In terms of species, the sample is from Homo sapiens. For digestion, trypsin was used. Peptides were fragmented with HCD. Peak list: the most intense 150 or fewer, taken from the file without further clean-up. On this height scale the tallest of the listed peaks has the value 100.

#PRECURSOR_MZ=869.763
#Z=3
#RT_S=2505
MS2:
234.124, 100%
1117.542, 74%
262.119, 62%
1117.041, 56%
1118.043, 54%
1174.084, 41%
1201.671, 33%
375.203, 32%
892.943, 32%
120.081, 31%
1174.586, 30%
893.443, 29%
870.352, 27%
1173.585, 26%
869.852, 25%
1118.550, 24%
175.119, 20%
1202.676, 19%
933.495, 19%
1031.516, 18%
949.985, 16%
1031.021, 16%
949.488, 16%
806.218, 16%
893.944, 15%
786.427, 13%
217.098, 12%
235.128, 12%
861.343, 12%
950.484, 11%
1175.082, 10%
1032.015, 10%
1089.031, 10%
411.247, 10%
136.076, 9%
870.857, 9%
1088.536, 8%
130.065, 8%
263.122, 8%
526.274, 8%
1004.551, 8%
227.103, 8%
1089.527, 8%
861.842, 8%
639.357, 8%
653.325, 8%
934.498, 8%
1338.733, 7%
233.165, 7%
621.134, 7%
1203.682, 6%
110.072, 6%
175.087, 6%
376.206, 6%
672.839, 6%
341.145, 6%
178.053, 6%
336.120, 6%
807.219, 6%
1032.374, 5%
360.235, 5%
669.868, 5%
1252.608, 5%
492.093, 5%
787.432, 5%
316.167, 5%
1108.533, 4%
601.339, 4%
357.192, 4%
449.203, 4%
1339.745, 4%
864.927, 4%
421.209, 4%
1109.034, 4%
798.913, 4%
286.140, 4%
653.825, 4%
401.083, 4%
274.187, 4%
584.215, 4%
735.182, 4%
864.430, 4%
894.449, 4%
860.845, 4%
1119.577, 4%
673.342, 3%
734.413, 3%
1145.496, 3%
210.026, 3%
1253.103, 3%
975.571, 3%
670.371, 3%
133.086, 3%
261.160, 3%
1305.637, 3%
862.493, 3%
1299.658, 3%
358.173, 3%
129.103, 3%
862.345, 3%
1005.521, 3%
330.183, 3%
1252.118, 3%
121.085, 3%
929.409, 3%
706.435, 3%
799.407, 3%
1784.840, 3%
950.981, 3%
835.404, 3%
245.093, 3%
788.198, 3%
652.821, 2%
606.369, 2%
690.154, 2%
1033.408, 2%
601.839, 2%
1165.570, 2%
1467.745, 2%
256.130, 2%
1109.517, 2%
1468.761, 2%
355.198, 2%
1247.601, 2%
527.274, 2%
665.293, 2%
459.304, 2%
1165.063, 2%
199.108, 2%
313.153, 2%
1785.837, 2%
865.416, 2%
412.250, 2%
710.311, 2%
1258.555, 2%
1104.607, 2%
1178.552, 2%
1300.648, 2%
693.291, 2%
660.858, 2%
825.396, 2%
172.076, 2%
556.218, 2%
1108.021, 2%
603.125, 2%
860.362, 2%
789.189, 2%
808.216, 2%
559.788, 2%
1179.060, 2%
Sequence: NFIGDYIGMEEHPELQQFVGKR
Chance of being right: 99%
Chemical formula: C117H175N31O35S | Intensity explained: 71% | Source protein: Unconventional myosin-Ie (MYO1E, Q12965) | Taxon: Homo sapiens | Measured neutral mass: 2606.267 Da
Explained peaks: 175.119 (y1), 360.235 (y3), 459.304 (y4), 606.369 (y5), 862.493 (y7), 975.571 (y8), 1104.607 (y9), 1201.671 (y10), 601.339 (y10++), 1338.733 (y11), 669.868 (y11++), 798.913 (y13++), 864.430 (y14++), 892.943 (y15++), 949.488 (y16++), 1031.021 (y17++), 1088.536 (y18++), 1117.041 (y19++), 1173.585 (y20++), 262.119 (b2), 375.203 (b3), 710.311 (b6), 660.858 (y11-H2O++), 1108.021 (y19-H2O++), 1108.533 (y19-NH3++), 245.093 (b2-NH3), 357.192 (b3-H2O), 358.173 (b3-NH3), 693.291 (b6-NH3), 234.124 (a2), 199.108 (int PE-CO), 227.103 (int PE), 233.165 (int FI-CO), 261.160 (int FI), 286.140 (int IGD), 336.120 (int GDY), 449.203 (int IGDY), 110.072 (immonium H), 120.081 (immonium F), 136.076 (immonium Y), 121.085 (immonium F M+1), 235.128 (a2 M+1), 263.122 (b2 M+1), 376.206 (b3 M+1), 601.839 (y10++ M+1), 670.371 (y11++ M+1), 864.927 (y14++ M+1), 893.443 (y15++ M+1), 893.944 (y15++ M+2), 894.449 (y15++ M+3), 949.985 (y16++ M+1), 950.484 (y16++ M+2), 950.981 (y16++ M+3), 1031.516 (y17++ M+1), 1032.015 (y17++ M+2), 1089.031 (y18++ M+1), 1089.527 (y18++ M+2), 1109.034 (y19-NH3++ M+1), 1117.542 (y19++ M+1), 1118.043 (y19++ M+2), 1118.550 (y19++ M+3), 1174.084 (y20++ M+1), 1174.586 (y20++ M+2), 1175.082 (y20++ M+3), 1202.676 (y10 M+1), 1203.682 (y10 M+2), 1339.745 (y11 M+1)